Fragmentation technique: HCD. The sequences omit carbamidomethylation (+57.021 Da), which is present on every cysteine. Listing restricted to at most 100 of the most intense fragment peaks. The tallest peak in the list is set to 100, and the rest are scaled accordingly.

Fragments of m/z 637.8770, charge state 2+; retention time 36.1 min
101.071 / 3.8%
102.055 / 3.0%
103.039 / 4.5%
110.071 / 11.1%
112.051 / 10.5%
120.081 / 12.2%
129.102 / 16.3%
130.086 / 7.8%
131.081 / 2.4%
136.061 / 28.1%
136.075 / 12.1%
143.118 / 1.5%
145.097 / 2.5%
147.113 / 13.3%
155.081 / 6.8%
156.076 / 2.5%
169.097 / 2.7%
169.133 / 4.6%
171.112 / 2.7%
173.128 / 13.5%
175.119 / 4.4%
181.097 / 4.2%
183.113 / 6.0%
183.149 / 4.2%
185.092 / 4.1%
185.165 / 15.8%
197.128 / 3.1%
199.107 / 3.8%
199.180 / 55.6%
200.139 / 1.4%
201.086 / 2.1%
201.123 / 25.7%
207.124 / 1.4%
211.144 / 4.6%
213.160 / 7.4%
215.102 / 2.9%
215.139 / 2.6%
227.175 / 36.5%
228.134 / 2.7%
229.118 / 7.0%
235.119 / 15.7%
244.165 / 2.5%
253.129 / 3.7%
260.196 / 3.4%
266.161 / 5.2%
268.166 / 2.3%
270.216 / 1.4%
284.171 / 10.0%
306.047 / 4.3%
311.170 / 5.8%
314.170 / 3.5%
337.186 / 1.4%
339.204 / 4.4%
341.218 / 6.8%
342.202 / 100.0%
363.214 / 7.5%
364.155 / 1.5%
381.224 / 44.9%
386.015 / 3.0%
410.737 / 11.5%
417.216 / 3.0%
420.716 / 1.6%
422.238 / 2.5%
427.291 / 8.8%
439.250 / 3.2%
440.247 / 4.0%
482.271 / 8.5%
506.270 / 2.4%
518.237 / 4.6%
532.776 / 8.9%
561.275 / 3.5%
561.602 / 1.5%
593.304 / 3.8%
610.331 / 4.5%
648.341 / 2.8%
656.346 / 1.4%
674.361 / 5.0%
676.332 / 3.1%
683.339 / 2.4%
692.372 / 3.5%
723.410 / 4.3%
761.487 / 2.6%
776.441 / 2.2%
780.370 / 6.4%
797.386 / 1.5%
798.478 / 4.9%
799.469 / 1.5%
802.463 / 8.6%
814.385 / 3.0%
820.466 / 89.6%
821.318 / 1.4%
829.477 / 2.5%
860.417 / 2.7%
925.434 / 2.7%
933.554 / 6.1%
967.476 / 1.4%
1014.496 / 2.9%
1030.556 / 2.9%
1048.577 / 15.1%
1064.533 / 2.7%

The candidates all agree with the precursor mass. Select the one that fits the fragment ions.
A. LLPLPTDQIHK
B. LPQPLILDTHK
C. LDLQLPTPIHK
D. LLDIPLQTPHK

Answer: D (LLDIPLQTPHK). How many b and y ions does each candidate match? 4 for A, 4 for B, 5 for C and 12 for D.

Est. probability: 0.99
Fragment annotation: y1 = 147.113 | y2 = 284.171 | y3 = 381.224 | y4 = 482.271 | y5 = 610.331 | y6 = 723.410 | y7 = 820.466 | y7 2+ = 410.737 | y8 = 933.554 | y9 = 1048.577 | b2 = 227.175 | b3 = 342.202 | y1-H2O = 129.102 | y1-NH3 = 130.086 | y2-H2O = 266.161 | y3-H2O = 363.214 | y5-NH3 = 593.304 | y7-H2O = 802.463 | a2 = 199.180 | internal TP-CO = 171.112 | internal TP-H2O = 181.097 | internal IP-CO = 183.149 | internal TP = 199.107 | internal LD-CO = 201.123 | internal PH-CO = 207.124 | internal IP = 211.144 | internal LD = 229.118 | internal PH = 235.119 | internal PLQ = 339.204 | internal PLQT = 440.247 | internal PLQTPH = 674.361 | imm(Q) = 101.071 | imm(H) = 110.071